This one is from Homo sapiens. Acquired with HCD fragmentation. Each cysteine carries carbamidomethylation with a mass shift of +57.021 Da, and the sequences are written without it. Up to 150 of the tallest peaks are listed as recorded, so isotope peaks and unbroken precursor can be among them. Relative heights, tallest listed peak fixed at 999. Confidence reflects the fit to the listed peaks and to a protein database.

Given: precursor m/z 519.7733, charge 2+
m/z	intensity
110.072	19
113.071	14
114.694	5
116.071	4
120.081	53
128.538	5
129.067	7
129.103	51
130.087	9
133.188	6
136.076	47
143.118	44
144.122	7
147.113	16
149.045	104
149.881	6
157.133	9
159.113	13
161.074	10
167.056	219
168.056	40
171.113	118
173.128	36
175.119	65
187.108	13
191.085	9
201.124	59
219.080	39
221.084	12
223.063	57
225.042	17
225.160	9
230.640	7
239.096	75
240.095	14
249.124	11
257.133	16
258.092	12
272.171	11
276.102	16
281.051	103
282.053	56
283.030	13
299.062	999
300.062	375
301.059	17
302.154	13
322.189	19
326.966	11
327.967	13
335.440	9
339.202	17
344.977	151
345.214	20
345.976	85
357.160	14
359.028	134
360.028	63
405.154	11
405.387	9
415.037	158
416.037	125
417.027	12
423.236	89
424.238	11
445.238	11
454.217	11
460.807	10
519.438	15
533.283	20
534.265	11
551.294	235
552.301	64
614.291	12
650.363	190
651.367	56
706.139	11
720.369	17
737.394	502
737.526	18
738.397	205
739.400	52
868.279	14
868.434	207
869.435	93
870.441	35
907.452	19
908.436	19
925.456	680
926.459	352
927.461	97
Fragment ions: 120.081 F immonium; 143.118 a2; 144.122 a2 13C; 159.113 SV-CO internal; 171.113 b2; 175.119 y1; 187.108 SV internal; 191.085 MS-CO internal; 219.080 MS internal; 249.124 TF internal; 258.092 GMS-H2O internal; 276.102 GMS internal; 302.154 b3; 322.189 y2; 423.236 y3; 424.238 y3 13C; 533.283 y4-H2O; 534.265 y4-NH3; 551.294 y4; 552.301 y4 13C; 650.363 y5; 651.367 y5 13C; 720.369 y6-NH3; 737.394 y6; 738.397 y6 13C; 739.400 y6 13C2; 868.434 y7; 869.435 y7 13C; 870.441 y7 13C2; 907.452 y8-H2O; 908.436 y8-NH3; 925.456 y8; 926.459 y8 13C; 927.461 y8 13C2
Putative IDs:
1) IGMSVQTFR (prob. 0.99)
PTMs: none; Elemental formula: C45H75N13O13S; Calculated monoisotopic mass: 1037.5328 Da; Precursor mass error: -0.7 ppm; Source protein: Mitochondrial 10-formyltetrahydrofolate dehydrogenase (ALDH1L2, Q3SY69); Residues: 544-552; Species: Homo sapiens